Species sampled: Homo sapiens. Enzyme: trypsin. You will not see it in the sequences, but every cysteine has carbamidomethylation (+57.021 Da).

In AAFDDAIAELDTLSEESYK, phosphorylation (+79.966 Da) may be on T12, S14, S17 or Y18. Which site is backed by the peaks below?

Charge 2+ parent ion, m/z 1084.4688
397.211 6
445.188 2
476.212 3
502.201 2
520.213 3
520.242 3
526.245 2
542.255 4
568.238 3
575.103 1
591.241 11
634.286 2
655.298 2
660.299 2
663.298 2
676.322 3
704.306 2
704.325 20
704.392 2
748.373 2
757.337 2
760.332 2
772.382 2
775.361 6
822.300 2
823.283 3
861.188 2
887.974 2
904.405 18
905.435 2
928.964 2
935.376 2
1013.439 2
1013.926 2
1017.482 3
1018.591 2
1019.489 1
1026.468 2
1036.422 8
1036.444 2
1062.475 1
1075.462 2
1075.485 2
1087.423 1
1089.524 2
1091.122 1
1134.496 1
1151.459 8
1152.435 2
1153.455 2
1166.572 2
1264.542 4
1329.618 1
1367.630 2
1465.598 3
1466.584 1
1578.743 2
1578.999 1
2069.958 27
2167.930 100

The modification is placed on S14, which gives AAFDDAIAELDTLS[Phospho]EESYK. The evidence from y6 at 822.300 and y7 at 935.376 fits S14 and not T12. The assignment to S14 agrees with y3 at 397.211, y4 at 526.245 and y5 at 655.298, while the assignment to S17 does not. Take y3 at 397.211, y4 at 526.245 and y5 at 655.298: this evidence fits S14 and not Y18.

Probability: 95%
Explained peaks: {"397.211": "y3", "526.245": "y4", "655.298": "y5", "822.300": "y6", "935.376": "y7", "1036.422": "y8", "1151.459": "y9", "1264.542": "y10", "1013.439": "y17^2+", "520.213": "b5", "591.241": "b6", "704.325": "b7", "775.361": "b8", "904.405": "b9", "1017.482": "b10", "1166.572": "y10-98", "502.201": "b5-18", "757.337": "b8-18", "1075.462": "precursor-18^2+", "2167.930": "precursor"}